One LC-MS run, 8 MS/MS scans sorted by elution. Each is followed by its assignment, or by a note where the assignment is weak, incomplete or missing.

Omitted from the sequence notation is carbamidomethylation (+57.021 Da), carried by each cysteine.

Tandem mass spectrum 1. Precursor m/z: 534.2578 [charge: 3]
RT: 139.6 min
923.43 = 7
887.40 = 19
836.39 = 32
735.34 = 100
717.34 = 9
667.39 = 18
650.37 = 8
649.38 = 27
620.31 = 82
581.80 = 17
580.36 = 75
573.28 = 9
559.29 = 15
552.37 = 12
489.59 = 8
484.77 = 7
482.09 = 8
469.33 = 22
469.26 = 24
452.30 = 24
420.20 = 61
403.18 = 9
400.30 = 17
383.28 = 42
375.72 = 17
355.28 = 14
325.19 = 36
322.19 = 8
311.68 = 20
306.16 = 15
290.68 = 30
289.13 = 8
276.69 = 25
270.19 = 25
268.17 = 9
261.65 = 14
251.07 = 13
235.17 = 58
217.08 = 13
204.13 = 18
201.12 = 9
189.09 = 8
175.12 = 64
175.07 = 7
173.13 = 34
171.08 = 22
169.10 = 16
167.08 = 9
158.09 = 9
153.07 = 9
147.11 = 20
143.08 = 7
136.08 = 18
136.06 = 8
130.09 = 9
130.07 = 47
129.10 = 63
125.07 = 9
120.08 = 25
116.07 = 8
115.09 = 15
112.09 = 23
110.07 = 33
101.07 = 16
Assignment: RILS(+79.97)QSTDSLNMR
Match confidence: 99%
Also possible: none in contention
Precursor error: +4.7 ppm
Residues whose order the peaks leave open: R1-I2, S4-Q5, S9-L10
What each peak is:
923.43 = 7 (y8)
887.40 = 19 (?)
836.39 = 32 (y7)
735.34 = 100 (y6)
717.34 = 9 (y6-H2O)
667.39 = 18 (b6-H3PO4)
650.37 = 8 (?)
649.38 = 27 (?)
620.31 = 82 (y5)
581.80 = 17 (?)
580.36 = 75 (b5-H3PO4)
573.28 = 9 (?)
559.29 = 15 (?)
552.37 = 12 (?)
489.59 = 8 (?)
484.77 = 7 (?)
482.09 = 8 (?)
469.33 = 22 (?)
469.26 = 24 (?)
452.30 = 24 (b4-H3PO4)
420.20 = 61 (y3)
403.18 = 9 (y3-NH3)
400.30 = 17 (?)
383.28 = 42 (b3)
375.72 = 17 (?)
355.28 = 14 (a3)
325.19 = 36 (?)
322.19 = 8 (?)
311.68 = 20 (?)
306.16 = 15 (y2)
290.68 = 30 (b5-H3PO4²⁺)
289.13 = 8 (y2-NH3)
276.69 = 25 (?)
270.19 = 25 (b2)
268.17 = 9 (?)
261.65 = 14 (?)
251.07 = 13 (?)
235.17 = 58 (?)
217.08 = 13 (TD internal)
204.13 = 18 (?)
201.12 = 9 (SL internal)
189.09 = 8 (ST internal)
175.12 = 64 (y1)
175.07 = 7 (?)
173.13 = 34 (SL-CO internal)
171.08 = 22 (ST-H2O internal)
169.10 = 16 (?)
167.08 = 9 (?)
158.09 = 9 (y1-NH3)
153.07 = 9 (?)
147.11 = 20 (?)
143.08 = 7 (?)
136.08 = 18 (?)
136.06 = 8 (?)
130.09 = 9 (?)
130.07 = 47 (?)
129.10 = 63 (?)
125.07 = 9 (?)
120.08 = 25 (?)
116.07 = 8 (?)
115.09 = 15 (?)
112.09 = 23 (immonium R-NH3)
110.07 = 33 (?)
101.07 = 16 (immonium Q)

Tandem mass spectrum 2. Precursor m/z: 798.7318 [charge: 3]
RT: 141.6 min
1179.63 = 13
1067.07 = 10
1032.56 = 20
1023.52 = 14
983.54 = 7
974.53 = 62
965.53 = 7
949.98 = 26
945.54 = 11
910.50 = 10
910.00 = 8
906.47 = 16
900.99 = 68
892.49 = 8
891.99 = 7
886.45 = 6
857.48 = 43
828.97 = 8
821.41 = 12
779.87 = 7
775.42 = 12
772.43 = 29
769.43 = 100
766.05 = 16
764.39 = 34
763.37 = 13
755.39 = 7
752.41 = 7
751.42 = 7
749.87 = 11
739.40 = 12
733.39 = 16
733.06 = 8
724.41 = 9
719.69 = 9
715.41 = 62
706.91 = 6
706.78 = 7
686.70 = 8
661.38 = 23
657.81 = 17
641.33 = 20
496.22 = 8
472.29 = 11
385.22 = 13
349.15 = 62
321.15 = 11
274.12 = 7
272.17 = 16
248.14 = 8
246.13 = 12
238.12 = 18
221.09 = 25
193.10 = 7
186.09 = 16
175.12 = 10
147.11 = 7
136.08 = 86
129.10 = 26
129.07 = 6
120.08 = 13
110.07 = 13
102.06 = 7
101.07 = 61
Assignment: YGQFSGLNPGGRPIT(+79.97)PPRNSAK
Match confidence: 90%
Also possible: none in contention
Precursor error: +3.9 ppm
Residues whose order the peaks leave open: Y1-G2, G6-L7, P9-T15, P16-A21
What each peak is:
1179.63 = 13 (?)
1067.07 = 10 (y21-H3PO4²⁺)
1032.56 = 20 (?)
1023.52 = 14 (y19²⁺)
983.54 = 7 (?)
974.53 = 62 (y19-H3PO4²⁺)
965.53 = 7 (?)
949.98 = 26 (y18²⁺)
945.54 = 11 (?)
910.50 = 10 (?)
910.00 = 8 (?)
906.47 = 16 (y17²⁺)
900.99 = 68 (y18-H3PO4²⁺)
892.49 = 8 (?)
891.99 = 7 (?)
886.45 = 6 (?)
857.48 = 43 (y17-H3PO4²⁺)
828.97 = 8 (y16-H3PO4²⁺)
821.41 = 12 (y15²⁺)
779.87 = 7 (?)
775.42 = 12 (?)
772.43 = 29 (y15-H3PO4²⁺)
769.43 = 100 (y7)
766.05 = 16 (?)
764.39 = 34 (y14²⁺)
763.37 = 13 (?)
755.39 = 7 (y14-H2O²⁺)
752.41 = 7 (y7-NH3)
751.42 = 7 (y7-H2O)
749.87 = 11 (?)
739.40 = 12 (?)
733.39 = 16 (?)
733.06 = 8 (?)
724.41 = 9 (?)
719.69 = 9 (?)
715.41 = 62 (y14-H3PO4²⁺)
706.91 = 6 (?)
706.78 = 7 (?)
686.70 = 8 (?)
661.38 = 23 (?)
657.81 = 17 (b13-NH3²⁺)
641.33 = 20 (?)
496.22 = 8 (b4)
472.29 = 11 (?)
385.22 = 13 (y7²⁺)
349.15 = 62 (b3)
321.15 = 11 (a3)
274.12 = 7 (?)
272.17 = 16 (?)
248.14 = 8 (?)
246.13 = 12 (?)
238.12 = 18 (?)
221.09 = 25 (b2)
193.10 = 7 (a2)
186.09 = 16 (GQ internal)
175.12 = 10 (?)
147.11 = 7 (y1)
136.08 = 86 (immonium Y)
129.10 = 26 (y1-H2O)
129.07 = 6 (?)
120.08 = 13 (immonium F)
110.07 = 13 (?)
102.06 = 7 (?)
101.07 = 61 (immonium Q)

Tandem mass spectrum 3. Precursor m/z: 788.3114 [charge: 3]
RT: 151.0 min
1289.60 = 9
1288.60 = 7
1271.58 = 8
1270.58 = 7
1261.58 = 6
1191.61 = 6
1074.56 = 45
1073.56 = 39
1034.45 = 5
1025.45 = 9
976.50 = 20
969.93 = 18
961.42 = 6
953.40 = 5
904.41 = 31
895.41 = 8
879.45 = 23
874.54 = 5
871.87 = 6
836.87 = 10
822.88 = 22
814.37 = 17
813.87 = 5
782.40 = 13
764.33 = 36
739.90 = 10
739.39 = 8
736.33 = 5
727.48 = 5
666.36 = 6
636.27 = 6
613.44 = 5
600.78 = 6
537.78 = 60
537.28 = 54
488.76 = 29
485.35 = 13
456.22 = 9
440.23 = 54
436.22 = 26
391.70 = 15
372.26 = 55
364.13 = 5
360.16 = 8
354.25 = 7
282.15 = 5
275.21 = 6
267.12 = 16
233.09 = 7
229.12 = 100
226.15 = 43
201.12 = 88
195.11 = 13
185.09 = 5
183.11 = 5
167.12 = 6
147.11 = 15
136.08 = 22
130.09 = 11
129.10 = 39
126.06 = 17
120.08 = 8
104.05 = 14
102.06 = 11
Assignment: VEMYS(+79.97)GS(+79.97)DDDDDFNKLPKK
Match confidence: 90%
Also possible: none in contention
Precursor error: +0.4 ppm
Residues whose order the peaks leave open: V1-E2, Y4-D12
What each peak is:
1289.60 = 9 (?)
1288.60 = 7 (?)
1271.58 = 8 (?)
1270.58 = 7 (?)
1261.58 = 6 (?)
1191.61 = 6 (?)
1074.56 = 45 (?)
1073.56 = 39 (?)
1034.45 = 5 (?)
1025.45 = 9 (?)
976.50 = 20 (?)
969.93 = 18 (?)
961.42 = 6 (?)
953.40 = 5 (y16-H3PO4²⁺)
904.41 = 31 (?)
895.41 = 8 (?)
879.45 = 23 (?)
874.54 = 5 (y7)
871.87 = 6 (y15-H3PO4²⁺)
836.87 = 10 (?)
822.88 = 22 (?)
814.37 = 17 (?)
813.87 = 5 (?)
782.40 = 13 (?)
764.33 = 36 (?)
739.90 = 10 (?)
739.39 = 8 (?)
736.33 = 5 (?)
727.48 = 5 (y6)
666.36 = 6 (?)
636.27 = 6 (?)
613.44 = 5 (y5)
600.78 = 6 (?)
537.78 = 60 (?)
537.28 = 54 (?)
488.76 = 29 (?)
485.35 = 13 (y4)
456.22 = 9 (?)
440.23 = 54 (?)
436.22 = 26 (?)
391.70 = 15 (?)
372.26 = 55 (y3)
364.13 = 5 (?)
360.16 = 8 (b3)
354.25 = 7 (y3-H2O)
282.15 = 5 (?)
275.21 = 6 (y2)
267.12 = 16 (?)
233.09 = 7 (?)
229.12 = 100 (b2)
226.15 = 43 (?)
201.12 = 88 (a2)
195.11 = 13 (?)
185.09 = 5 (?)
183.11 = 5 (?)
167.12 = 6 (?)
147.11 = 15 (y1)
136.08 = 22 (immonium Y)
130.09 = 11 (y1-NH3)
129.10 = 39 (y1-H2O)
126.06 = 17 (?)
120.08 = 8 (immonium F)
104.05 = 14 (immonium M)
102.06 = 11 (immonium E)

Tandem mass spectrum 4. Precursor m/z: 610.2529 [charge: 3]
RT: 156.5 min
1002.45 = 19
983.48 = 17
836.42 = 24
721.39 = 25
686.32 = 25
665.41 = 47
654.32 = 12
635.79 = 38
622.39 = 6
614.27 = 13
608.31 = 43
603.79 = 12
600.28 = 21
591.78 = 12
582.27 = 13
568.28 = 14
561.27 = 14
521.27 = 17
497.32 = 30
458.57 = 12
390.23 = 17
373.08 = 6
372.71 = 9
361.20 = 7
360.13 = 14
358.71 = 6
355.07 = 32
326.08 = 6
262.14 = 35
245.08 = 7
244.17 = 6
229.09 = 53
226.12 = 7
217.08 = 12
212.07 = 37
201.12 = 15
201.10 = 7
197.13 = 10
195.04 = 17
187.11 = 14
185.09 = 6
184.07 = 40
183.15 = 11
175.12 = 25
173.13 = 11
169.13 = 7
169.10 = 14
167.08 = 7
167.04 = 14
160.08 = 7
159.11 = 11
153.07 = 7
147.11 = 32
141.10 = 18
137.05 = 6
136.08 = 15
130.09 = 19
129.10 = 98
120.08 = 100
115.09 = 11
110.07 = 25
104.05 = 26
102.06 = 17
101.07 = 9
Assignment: NNMTAS(+79.97)M(+15.99)FDLSMKDK
Match confidence: 90%
Also possible: none in contention
Precursor error: +6.9 ppm
Residues whose order the peaks leave open: T4-M7
What each peak is:
1002.45 = 19 (?)
983.48 = 17 (y8)
836.42 = 24 (y7)
721.39 = 25 (y6)
686.32 = 25 (y12-H3PO4²⁺)
665.41 = 47 (?)
654.32 = 12 (?)
635.79 = 38 (y11-H3PO4²⁺)
622.39 = 6 (?)
614.27 = 13 (?)
608.31 = 43 (y5)
603.79 = 12 (?)
600.28 = 21 (y10-H3PO4²⁺)
591.78 = 12 (?)
582.27 = 13 (?)
568.28 = 14 (?)
561.27 = 14 (?)
521.27 = 17 (y4)
497.32 = 30 (?)
458.57 = 12 (?)
390.23 = 17 (y3)
373.08 = 6 (?)
372.71 = 9 (?)
361.20 = 7 (y6²⁺)
360.13 = 14 (b3)
358.71 = 6 (?)
355.07 = 32 (?)
326.08 = 6 (?)
262.14 = 35 (y2)
245.08 = 7 (?)
244.17 = 6 (?)
229.09 = 53 (b2)
226.12 = 7 (?)
217.08 = 12 (?)
212.07 = 37 (b2-NH3)
201.12 = 15 (LS internal)
201.10 = 7 (a2)
197.13 = 10 (?)
195.04 = 17 (?)
187.11 = 14 (y3-NH3²⁺)
185.09 = 6 (?)
184.07 = 40 (?)
183.15 = 11 (?)
175.12 = 25 (?)
173.13 = 11 (LS-CO internal)
169.13 = 7 (?)
169.10 = 14 (?)
167.08 = 7 (?)
167.04 = 14 (?)
160.08 = 7 (?)
159.11 = 11 (?)
153.07 = 7 (?)
147.11 = 32 (y1)
141.10 = 18 (?)
137.05 = 6 (?)
136.08 = 15 (?)
130.09 = 19 (y1-NH3)
129.10 = 98 (y1-H2O)
120.08 = 100 (immonium F)
115.09 = 11 (?)
110.07 = 25 (?)
104.05 = 26 (immonium M)
102.06 = 17 (?)
101.07 = 9 (?)

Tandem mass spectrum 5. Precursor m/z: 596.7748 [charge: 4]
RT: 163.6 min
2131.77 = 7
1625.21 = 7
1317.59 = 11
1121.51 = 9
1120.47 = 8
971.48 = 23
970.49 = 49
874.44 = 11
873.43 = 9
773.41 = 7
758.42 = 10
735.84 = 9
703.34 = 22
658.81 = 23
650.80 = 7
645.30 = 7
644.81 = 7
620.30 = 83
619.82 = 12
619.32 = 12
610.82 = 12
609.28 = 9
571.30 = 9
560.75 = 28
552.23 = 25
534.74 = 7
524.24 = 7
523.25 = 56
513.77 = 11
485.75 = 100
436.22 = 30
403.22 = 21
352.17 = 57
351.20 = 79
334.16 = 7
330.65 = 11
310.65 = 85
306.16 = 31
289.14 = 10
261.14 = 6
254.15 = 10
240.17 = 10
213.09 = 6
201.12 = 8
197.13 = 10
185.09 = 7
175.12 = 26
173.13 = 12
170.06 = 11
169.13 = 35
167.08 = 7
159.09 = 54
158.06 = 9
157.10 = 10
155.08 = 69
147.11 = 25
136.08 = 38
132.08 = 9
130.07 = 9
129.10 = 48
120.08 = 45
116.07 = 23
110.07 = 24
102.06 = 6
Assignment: WFKDHYQDPVPGIT(+79.97)PSSSSR
Match confidence: 99%
Also possible: none in contention
Precursor error: +2.8 ppm
Residues whose order the peaks leave open: W1-F2, K3-D8, P11-G12, I13-T14
What each peak is:
2131.77 = 7 (?)
1625.21 = 7 (?)
1317.59 = 11 (?)
1121.51 = 9 (?)
1120.47 = 8 (?)
971.48 = 23 (?)
970.49 = 49 (y10-H3PO4)
874.44 = 11 (?)
873.43 = 9 (?)
773.41 = 7 (?)
758.42 = 10 (?)
735.84 = 9 (b12²⁺)
703.34 = 22 (y7-H3PO4)
658.81 = 23 (b10²⁺)
650.80 = 7 (?)
645.30 = 7 (PVPGIT(+79.97) internal)
644.81 = 7 (?)
620.30 = 83 (y6)
619.82 = 12 (?)
619.32 = 12 (?)
610.82 = 12 (?)
609.28 = 9 (b9²⁺)
571.30 = 9 (?)
560.75 = 28 (b8²⁺)
552.23 = 25 (b8-NH3²⁺)
534.74 = 7 (y10²⁺)
524.24 = 7 (?)
523.25 = 56 (y5)
513.77 = 11 (?)
485.75 = 100 (y10-H3PO4²⁺)
436.22 = 30 (y4)
403.22 = 21 (?)
352.17 = 57 (y7-H3PO4²⁺)
351.20 = 79 (PVPG internal)
334.16 = 7 (b2)
330.65 = 11 (?)
310.65 = 85 (y6²⁺)
306.16 = 31 (a2)
289.14 = 10 (?)
261.14 = 6 (?)
254.15 = 10 (VPG internal)
240.17 = 10 (?)
213.09 = 6 (DP internal)
201.12 = 8 (?)
197.13 = 10 (PV internal)
185.09 = 7 (PS internal)
175.12 = 26 (y1)
173.13 = 12 (?)
170.06 = 11 (?)
169.13 = 35 (PV-CO internal)
167.08 = 7 (PS-H2O internal)
159.09 = 54 (immonium W)
158.06 = 9 (?)
157.10 = 10 (PS-CO internal)
155.08 = 69 (PG internal)
147.11 = 25 (?)
136.08 = 38 (immonium Y)
132.08 = 9 (?)
130.07 = 9 (?)
129.10 = 48 (?)
120.08 = 45 (immonium F)
116.07 = 23 (?)
110.07 = 24 (immonium H)
102.06 = 6 (?)

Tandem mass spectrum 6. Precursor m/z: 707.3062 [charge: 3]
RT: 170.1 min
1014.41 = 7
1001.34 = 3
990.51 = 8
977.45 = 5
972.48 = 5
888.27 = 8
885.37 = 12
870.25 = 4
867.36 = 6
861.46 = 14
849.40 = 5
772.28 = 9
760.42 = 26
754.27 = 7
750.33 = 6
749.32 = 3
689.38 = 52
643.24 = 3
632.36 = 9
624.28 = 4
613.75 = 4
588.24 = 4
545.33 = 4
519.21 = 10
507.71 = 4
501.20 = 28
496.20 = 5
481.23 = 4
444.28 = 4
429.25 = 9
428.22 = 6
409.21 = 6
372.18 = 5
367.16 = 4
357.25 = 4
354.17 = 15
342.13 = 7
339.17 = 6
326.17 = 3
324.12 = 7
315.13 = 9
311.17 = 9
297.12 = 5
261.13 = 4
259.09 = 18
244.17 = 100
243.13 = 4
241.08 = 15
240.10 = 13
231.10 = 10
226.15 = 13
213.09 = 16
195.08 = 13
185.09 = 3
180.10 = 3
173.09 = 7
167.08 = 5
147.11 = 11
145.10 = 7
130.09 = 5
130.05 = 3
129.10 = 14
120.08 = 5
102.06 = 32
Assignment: EELM(+15.99)SS(+79.97)DLEETAGSTSIPK
Match confidence: 55%
Also possible: EELM(+15.99)S(+79.97)SDLEETAGSTSIPK (prob. 40%)
What each peak is, assuming the first:
1014.41 = 7 (?)
1001.34 = 3 (?)
990.51 = 8 (y10)
977.45 = 5 (?)
972.48 = 5 (?)
888.27 = 8 (b7)
885.37 = 12 (?)
870.25 = 4 (b7-H2O)
867.36 = 6 (?)
861.46 = 14 (y9)
849.40 = 5 (?)
772.28 = 9 (?)
760.42 = 26 (y8)
754.27 = 7 (?)
750.33 = 6 (?)
749.32 = 3 (y14-NH3²⁺)
689.38 = 52 (y7)
643.24 = 3 (?)
632.36 = 9 (y6)
624.28 = 4 (?)
613.75 = 4 (?)
588.24 = 4 (b5-H2O)
545.33 = 4 (y5)
519.21 = 10 (b4)
507.71 = 4 (?)
501.20 = 28 (b4-H2O)
496.20 = 5 (?)
481.23 = 4 (?)
444.28 = 4 (y4)
429.25 = 9 (?)
428.22 = 6 (?)
409.21 = 6 (?)
372.18 = 5 (b3)
367.16 = 4 (?)
357.25 = 4 (y3)
354.17 = 15 (b3-H2O)
342.13 = 7 (?)
339.17 = 6 (?)
326.17 = 3 (?)
324.12 = 7 (?)
315.13 = 9 (?)
311.17 = 9 (?)
297.12 = 5 (?)
261.13 = 4 (LM(+15.99) internal)
259.09 = 18 (b2)
244.17 = 100 (y2)
243.13 = 4 (EL internal)
241.08 = 15 (b2-H2O)
240.10 = 13 (?)
231.10 = 10 (a2)
226.15 = 13 (y2-H2O)
213.09 = 16 (?)
195.08 = 13 (?)
185.09 = 3 (?)
180.10 = 3 (?)
173.09 = 7 (TA internal)
167.08 = 5 (?)
147.11 = 11 (y1)
145.10 = 7 (TA-CO internal)
130.09 = 5 (y1-NH3)
130.05 = 3 (?)
129.10 = 14 (y1-H2O)
120.08 = 5 (?)
102.06 = 32 (a1)

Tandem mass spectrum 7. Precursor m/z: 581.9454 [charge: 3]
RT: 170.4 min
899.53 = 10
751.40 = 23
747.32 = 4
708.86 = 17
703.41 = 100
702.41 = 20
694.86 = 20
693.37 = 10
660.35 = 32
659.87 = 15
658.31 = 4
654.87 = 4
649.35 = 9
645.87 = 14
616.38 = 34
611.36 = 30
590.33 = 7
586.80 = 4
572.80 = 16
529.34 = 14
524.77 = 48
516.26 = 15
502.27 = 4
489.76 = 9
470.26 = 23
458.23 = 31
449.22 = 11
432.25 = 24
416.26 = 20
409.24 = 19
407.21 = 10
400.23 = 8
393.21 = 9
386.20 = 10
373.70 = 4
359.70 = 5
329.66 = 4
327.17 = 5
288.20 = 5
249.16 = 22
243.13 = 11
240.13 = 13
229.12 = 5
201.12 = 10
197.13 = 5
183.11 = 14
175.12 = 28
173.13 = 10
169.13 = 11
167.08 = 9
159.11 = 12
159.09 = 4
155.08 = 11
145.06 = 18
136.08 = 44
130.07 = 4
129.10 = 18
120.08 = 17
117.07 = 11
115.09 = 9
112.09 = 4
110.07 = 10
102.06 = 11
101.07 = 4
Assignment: GSLS(+79.97)PRS(+79.97)PVSSLQIR
Match confidence: 99%
Also possible: none in contention
Precursor error: +1.5 ppm
Residues whose order the peaks leave open: G1-S2, L3-S4, P5-S7, P8-V9
What each peak is:
899.53 = 10 (y8)
751.40 = 23 (y13-H3PO4²⁺)
747.32 = 4 (b7-H3PO4)
708.86 = 17 (?)
703.41 = 100 (y6)
702.41 = 20 (?)
694.86 = 20 (y12-H3PO4²⁺)
693.37 = 10 (?)
660.35 = 32 (y11²⁺)
659.87 = 15 (?)
658.31 = 4 (?)
654.87 = 4 (?)
649.35 = 9 (?)
645.87 = 14 (?)
616.38 = 34 (y5)
611.36 = 30 (y11-H3PO4²⁺)
590.33 = 7 (?)
586.80 = 4 (?)
572.80 = 16 (?)
529.34 = 14 (y4)
524.77 = 48 (y9-H2O²⁺)
516.26 = 15 (?)
502.27 = 4 (?)
489.76 = 9 (?)
470.26 = 23 (?)
458.23 = 31 (?)
449.22 = 11 (?)
432.25 = 24 (?)
416.26 = 20 (y3)
409.24 = 19 (?)
407.21 = 10 (?)
400.23 = 8 (?)
393.21 = 9 (?)
386.20 = 10 (?)
373.70 = 4 (?)
359.70 = 5 (?)
329.66 = 4 (?)
327.17 = 5 (b4-H3PO4)
288.20 = 5 (y2)
249.16 = 22 (?)
243.13 = 11 (?)
240.13 = 13 (b3-H2O)
229.12 = 5 (?)
201.12 = 10 (SL internal)
197.13 = 5 (PV internal)
183.11 = 14 (SL-H2O internal)
175.12 = 28 (y1)
173.13 = 10 (SL-CO internal)
169.13 = 11 (PV-CO internal)
167.08 = 9 (?)
159.11 = 12 (?)
159.09 = 4 (?)
155.08 = 11 (?)
145.06 = 18 (b2)
136.08 = 44 (?)
130.07 = 4 (?)
129.10 = 18 (?)
120.08 = 17 (?)
117.07 = 11 (a2)
115.09 = 9 (?)
112.09 = 4 (immonium R-NH3)
110.07 = 10 (?)
102.06 = 11 (?)
101.07 = 4 (immonium Q)

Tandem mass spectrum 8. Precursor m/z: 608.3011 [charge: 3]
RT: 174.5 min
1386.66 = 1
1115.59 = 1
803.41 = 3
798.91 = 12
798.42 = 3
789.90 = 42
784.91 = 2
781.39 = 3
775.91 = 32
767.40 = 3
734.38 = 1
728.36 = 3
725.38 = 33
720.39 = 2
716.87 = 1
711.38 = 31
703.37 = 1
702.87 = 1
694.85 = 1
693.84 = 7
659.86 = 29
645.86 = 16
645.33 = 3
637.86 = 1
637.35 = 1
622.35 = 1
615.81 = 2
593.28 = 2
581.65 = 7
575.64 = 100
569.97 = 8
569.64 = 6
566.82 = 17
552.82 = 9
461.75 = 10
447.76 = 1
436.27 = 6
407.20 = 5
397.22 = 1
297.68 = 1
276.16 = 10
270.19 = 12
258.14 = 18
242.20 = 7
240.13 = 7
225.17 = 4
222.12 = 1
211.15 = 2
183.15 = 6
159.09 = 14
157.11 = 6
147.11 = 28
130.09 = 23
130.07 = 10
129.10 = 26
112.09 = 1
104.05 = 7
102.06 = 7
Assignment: RIPS(+79.97)WSGRPIWMEK
Match confidence: 98%
Also possible: none in contention
Precursor error: +3.6 ppm
Residues whose order the peaks leave open: R1-I2, P3-S4, W5-R8, P9-I10
What each peak is:
1386.66 = 1 (?)
1115.59 = 1 (?)
803.41 = 3 (y6)
798.91 = 12 (?)
798.42 = 3 (?)
789.90 = 42 (b13-H3PO4²⁺)
784.91 = 2 (y13-H3PO4²⁺)
781.39 = 3 (?)
775.91 = 32 (?)
767.40 = 3 (?)
734.38 = 1 (?)
728.36 = 3 (y12-H3PO4²⁺)
725.38 = 33 (b12-H3PO4²⁺)
720.39 = 2 (?)
716.87 = 1 (?)
711.38 = 31 (?)
703.37 = 1 (?)
702.87 = 1 (?)
694.85 = 1 (?)
693.84 = 7 (?)
659.86 = 29 (b11-H3PO4²⁺)
645.86 = 16 (?)
645.33 = 3 (y10²⁺)
637.86 = 1 (?)
637.35 = 1 (?)
622.35 = 1 (b5-H3PO4)
615.81 = 2 (b10²⁺)
593.28 = 2 (y4)
581.65 = 7 (?)
575.64 = 100 (precursor-H3PO4³⁺)
569.97 = 8 (?)
569.64 = 6 (?)
566.82 = 17 (b10-H3PO4²⁺)
552.82 = 9 (?)
461.75 = 10 (b8-H3PO4²⁺)
447.76 = 1 (?)
436.27 = 6 (b4-H3PO4)
407.20 = 5 (y3)
397.22 = 1 (PIW internal)
297.68 = 1 (?)
276.16 = 10 (y2)
270.19 = 12 (b2)
258.14 = 18 (y2-H2O)
242.20 = 7 (a2)
240.13 = 7 (?)
225.17 = 4 (?)
222.12 = 1 (?)
211.15 = 2 (IP internal)
183.15 = 6 (IP-CO internal)
159.09 = 14 (immonium W)
157.11 = 6 (?)
147.11 = 28 (y1)
130.09 = 23 (y1-NH3)
130.07 = 10 (?)
129.10 = 26 (y1-H2O)
112.09 = 1 (immonium R-NH3)
104.05 = 7 (immonium M)
102.06 = 7 (immonium E)

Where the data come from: In terms of species, the sample is from Homo sapiens. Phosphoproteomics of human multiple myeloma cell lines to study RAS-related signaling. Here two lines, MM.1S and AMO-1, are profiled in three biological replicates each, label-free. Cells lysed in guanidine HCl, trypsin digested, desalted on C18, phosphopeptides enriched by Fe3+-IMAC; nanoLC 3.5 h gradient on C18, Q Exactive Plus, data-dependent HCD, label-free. Experimental condition: health: multiple myeloma; strain: MM.1S; extract: phosphopeptide enrichment (Fe3+-IMAC). The digesting enzyme was trypsin. Instrument: Q Exactive Plus (fragmentation by HCD).